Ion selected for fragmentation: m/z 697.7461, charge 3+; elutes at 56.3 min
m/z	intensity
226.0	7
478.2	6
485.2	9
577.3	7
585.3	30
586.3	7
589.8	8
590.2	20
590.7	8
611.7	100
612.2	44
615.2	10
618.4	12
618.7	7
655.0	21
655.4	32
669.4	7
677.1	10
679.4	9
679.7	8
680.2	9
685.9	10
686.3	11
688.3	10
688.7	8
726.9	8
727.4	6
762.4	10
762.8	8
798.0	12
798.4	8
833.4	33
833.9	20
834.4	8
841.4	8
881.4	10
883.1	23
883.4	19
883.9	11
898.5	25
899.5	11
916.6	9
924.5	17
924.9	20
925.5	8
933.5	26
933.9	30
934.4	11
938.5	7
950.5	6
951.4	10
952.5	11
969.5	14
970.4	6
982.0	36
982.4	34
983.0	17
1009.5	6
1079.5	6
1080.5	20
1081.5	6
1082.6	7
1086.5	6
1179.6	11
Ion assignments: 585.3: y5; 841.4: y7 +QK; 898.5: y8 +G; 969.5: y9 +A; 1082.6: y10 +I; 577.3: y11++ +A; 669.4: y13++ +LA; 726.9: y14++ +D; 762.4: y15++ +A; 798.0: y16++ +A; 833.4: y17++ +A; 883.1: y18++ +V; 933.9: y19++ +T; 982.0: y20++ +P; 655.4: y20+++; 226.0: b2 +KP; 938.5: b10; 1009.5: b11 +A; 881.4: y8-NH3; 952.5: y9-NH3; 485.2: y9++ or y14+++; 586.3: y5 M+1; 899.5: y8 M+1; 970.4: y9 M+1
Assignment: KPTVAAADLAAIAGQKPVITR
Chance of being right: 0.99
Elemental formula: C93H163N27O27
Share of listed intensity explained: 37%
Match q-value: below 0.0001
Measured neutral mass: 2090.216 Da

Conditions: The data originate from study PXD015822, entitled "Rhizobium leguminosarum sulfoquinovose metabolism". Biological source: Rhizobium cf. leguminosarum. Sample conditions: material: whole cell lysate; treatment: sulfoquinovose. Digestion enzyme: trypsin. Peptides were fragmented with CID and the spectra were recorded on LTQ Orbitrap Elite. Expect fragment mass errors of up to 0.5 m/z.